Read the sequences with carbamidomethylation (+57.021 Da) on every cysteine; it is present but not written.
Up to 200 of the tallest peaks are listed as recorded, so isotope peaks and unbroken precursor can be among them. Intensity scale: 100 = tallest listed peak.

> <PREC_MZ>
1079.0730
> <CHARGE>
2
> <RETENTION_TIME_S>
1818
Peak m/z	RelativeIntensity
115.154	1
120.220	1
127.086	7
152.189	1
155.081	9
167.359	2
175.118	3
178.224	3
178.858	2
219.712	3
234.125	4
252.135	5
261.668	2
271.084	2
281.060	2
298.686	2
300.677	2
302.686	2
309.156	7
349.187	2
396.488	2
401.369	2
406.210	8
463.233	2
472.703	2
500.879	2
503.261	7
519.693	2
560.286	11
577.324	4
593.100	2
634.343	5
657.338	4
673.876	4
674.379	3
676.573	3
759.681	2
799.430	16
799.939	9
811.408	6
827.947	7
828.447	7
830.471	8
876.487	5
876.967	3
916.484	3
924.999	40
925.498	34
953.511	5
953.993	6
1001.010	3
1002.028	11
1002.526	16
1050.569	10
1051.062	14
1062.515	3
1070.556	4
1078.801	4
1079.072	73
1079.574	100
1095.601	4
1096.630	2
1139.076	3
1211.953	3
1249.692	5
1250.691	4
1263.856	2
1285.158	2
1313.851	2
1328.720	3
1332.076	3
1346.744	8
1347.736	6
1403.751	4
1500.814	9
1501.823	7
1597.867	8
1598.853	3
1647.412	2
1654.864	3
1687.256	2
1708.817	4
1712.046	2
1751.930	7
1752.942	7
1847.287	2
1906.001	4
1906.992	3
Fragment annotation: {"175.118": "y1+", "577.324": "y5+", "634.343": "y6+", "830.471": "y8+", "1095.601": "y11+", "1249.692": "y13+", "1346.744": "y14+", "673.876": "y14++", "1403.751": "y15+", "1500.814": "y16+", "1597.867": "y17+", "799.430": "y17++", "1654.864": "y18+", "827.947": "y18++", "1751.930": "y19+", "876.487": "y19++", "924.999": "y20++", "1906.001": "y21+", "953.511": "y21++", "1002.028": "y22++", "1050.569": "y23++", "155.081": "b2+", "252.135": "b3+", "309.156": "b4+", "406.210": "b5+", "503.261": "b6+", "560.286": "b7+", "657.338": "b8+", "811.408": "b10+", "463.233": "y4-NH3+", "916.484": "y20-NH3++", "234.125": "b3-H2O+", "127.086": "a2+", "1070.556": "p-NH3++", "1079.072": "p++", "349.187": "internal-PPGP", "674.379": "y14++ M+1", "799.939": "y17++ M+1", "828.447": "y18++ M+1", "925.498": "y20++ M+1", "1002.526": "y22++ M+1", "1051.062": "y23++ M+1", "1079.574": "p++ M+1", "1250.691": "y13+ M+1", "1347.736": "y14+ M+1", "1501.823": "y16+ M+1", "1752.942": "y19+ M+1", "1906.992": "y21+ M+1"}
Proposed peptide: GPPGPPGPPGPPGPPAPVGPPHAR, probability 99%
PTMs: none; Chemical formula: C100H149N29O25; Calculated mass: 2156.1279 Da; Error: +1.6 ppm; Matched intensity: 84%; Backbone bonds with an ion: 16 of 23; Order taken from the database: P12-G13, P14-A16, P17-V18, P20-A23

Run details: Peptide fragmentation: HCD. Source: synthetic peptides.